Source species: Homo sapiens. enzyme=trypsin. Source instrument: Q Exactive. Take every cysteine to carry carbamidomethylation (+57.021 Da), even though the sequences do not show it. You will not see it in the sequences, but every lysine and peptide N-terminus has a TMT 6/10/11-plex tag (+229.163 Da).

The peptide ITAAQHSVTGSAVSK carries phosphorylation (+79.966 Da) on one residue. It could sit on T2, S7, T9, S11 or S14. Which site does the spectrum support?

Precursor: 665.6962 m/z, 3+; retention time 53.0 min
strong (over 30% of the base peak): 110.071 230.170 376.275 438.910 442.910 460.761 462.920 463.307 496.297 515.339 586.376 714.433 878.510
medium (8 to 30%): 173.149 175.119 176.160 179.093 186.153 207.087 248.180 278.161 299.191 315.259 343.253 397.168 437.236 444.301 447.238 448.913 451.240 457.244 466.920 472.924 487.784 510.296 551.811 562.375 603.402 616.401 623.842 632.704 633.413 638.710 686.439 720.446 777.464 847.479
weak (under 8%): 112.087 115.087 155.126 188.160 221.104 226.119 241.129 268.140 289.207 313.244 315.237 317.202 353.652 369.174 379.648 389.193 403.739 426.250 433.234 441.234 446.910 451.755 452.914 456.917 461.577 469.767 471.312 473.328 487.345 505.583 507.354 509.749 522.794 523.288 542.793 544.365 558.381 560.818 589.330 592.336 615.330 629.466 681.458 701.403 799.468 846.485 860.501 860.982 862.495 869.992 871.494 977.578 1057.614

ion(s): b7^2 at 509.749, y7 at 878.510 and y8 at 977.578 | fits: S7 | does not fit: T9. Fits S7, not S11: y5 at 720.446, y6 at 777.464 and y7 at 878.510. There is a fit between b3 at 515.339, b4 at 586.376 and b5 at 714.433 and S7, and none between b3 at 515.339, b4 at 586.376 and b5 at 714.433 and T2. It is on S7, making the peptide ITAAQHS[Phospho]VTGSAVSK.

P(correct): 99%
Ions assigned: 376.275 -> y1, 463.307 -> y2, 562.375 -> y3, 633.413 -> y4, 720.446 -> y5, 777.464 -> y6, 878.510 -> y7, 977.578 -> y8, 343.253 -> b1, 444.301 -> b2, 515.339 -> b3, 586.376 -> b4, 714.433 -> b5, 426.250 -> b6^2, 509.749 -> b7^2, 544.365 -> y3-18, 860.501 -> y7-18, 592.336 -> y10-98^2, 460.761 -> b7-98^2, 510.296 -> b8-98^2, 560.818 -> b9-98^2, 589.330 -> b10-98^2, 315.259 -> a1, 487.345 -> a3, 558.381 -> a4, 686.439 -> a5, 110.071 -> H immonium, 230.170 -> whole tag